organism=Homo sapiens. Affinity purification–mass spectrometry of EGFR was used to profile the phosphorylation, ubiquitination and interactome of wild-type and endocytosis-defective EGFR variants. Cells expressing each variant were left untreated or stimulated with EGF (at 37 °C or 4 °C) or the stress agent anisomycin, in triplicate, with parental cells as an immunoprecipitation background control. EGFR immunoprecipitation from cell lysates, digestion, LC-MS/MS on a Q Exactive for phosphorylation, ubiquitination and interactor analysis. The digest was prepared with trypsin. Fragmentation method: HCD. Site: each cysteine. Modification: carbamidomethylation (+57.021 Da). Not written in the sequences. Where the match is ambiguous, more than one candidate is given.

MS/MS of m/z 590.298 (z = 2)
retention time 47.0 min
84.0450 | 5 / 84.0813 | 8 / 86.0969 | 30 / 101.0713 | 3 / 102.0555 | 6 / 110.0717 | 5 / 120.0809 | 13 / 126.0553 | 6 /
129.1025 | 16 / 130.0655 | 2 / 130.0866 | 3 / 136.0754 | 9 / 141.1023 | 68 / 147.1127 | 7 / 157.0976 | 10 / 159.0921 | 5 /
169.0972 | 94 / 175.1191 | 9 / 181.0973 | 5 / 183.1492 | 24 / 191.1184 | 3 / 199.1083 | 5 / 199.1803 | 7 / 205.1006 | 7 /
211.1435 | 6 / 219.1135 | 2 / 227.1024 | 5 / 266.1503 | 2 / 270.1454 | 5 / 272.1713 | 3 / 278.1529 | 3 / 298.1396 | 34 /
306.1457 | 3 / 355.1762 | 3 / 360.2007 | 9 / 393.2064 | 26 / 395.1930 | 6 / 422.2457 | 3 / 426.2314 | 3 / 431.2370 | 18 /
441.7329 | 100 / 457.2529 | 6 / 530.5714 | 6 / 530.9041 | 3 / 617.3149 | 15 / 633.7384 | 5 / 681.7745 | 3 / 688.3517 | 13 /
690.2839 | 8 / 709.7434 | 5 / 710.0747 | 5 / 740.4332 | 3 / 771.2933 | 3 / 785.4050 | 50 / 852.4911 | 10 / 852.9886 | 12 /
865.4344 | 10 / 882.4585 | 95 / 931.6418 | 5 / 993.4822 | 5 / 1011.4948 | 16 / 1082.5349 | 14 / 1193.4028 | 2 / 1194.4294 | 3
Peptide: PAEPPAWAGGAR, confident, 99%
Monoisotopic mass: 1178.5833 Da
Share of listed intensity explained: 71%
Cleavages seen: 9 of 11
Residues the ladder does not order: G9-A11
What each peak is:
175.1191 y1
360.2007 y4
431.2370 y5
617.3149 y6
688.3517 y7
785.4050 y8
393.2064 y8²⁺
882.4585 y9
441.7329 y9²⁺
1011.4948 y10
1082.5349 y11
169.0972 b2
298.1396 b3
395.1930 b4
865.4344 y9-NH3
993.4822 y10-H2O
141.1023 a2
270.1454 a3
199.1083 internal EP-CO
227.1024 internal EP
266.1503 internal PPA
355.1762 internal PAW
84.0450 E-H2O immonium
102.0555 E immonium
159.0921 W immonium